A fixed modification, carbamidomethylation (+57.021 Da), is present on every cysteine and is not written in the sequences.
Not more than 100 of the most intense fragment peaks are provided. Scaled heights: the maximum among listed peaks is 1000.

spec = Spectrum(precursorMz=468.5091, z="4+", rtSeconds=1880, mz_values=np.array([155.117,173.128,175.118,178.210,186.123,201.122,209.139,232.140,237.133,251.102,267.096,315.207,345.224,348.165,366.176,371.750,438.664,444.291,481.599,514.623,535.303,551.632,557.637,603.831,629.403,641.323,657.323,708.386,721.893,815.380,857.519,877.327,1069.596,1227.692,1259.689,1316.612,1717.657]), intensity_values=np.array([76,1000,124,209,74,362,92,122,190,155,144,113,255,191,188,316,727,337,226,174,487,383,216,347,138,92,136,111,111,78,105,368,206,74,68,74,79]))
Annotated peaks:
| m/z | ion |
|---|---|
| 173.128 | a2 |
| 175.118 | y1 |
| 186.123 | int. GK |
| 201.122 | b2 |
| 209.139 | int. VH-28 |
| 232.140 | y2 |
| 237.133 | int. VH |
| 315.207 | y6^2 |
| 345.224 | y3 |
| 348.165 | int. EVH-18 |
| 366.176 | int. EVH |
| 371.750 | y7^2 |
| 444.291 | y4 |
| 481.599 | y13^3 |
| 514.623 | y14^3 |
| 535.303 | y10^2 |
| 557.637 | y15^3 |
| 603.831 | y11^2 |
| 629.403 | y6 |
| 721.893 | y13^2 |
| 857.519 | y8 |
| 1069.596 | y10 |
Proposed peptide: TVEVHVHPDDLGKVIGR
Estimated confidence: 99%
PTMs: none
Chemical formula: C82H135N25O25
Calculated monoisotopic mass: 1870.0061 Da
Precursor mass error: +0.6 ppm
Matched intensity: 66%
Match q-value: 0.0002
Source protein: RNA-binding protein KhpA (khpA, I7FJ98)
Location: 35-51
Protein's organism: Mycolicibacterium smegmatis
Order not shown by the fragments: T1-V2, H5-V6, P8-D9, G12-K13

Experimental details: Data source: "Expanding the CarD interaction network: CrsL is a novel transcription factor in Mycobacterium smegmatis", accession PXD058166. Biological source: Mycolicibacterium smegmatis. Digested with trypsin. Measured on Orbitrap Fusion Lumos (HCD).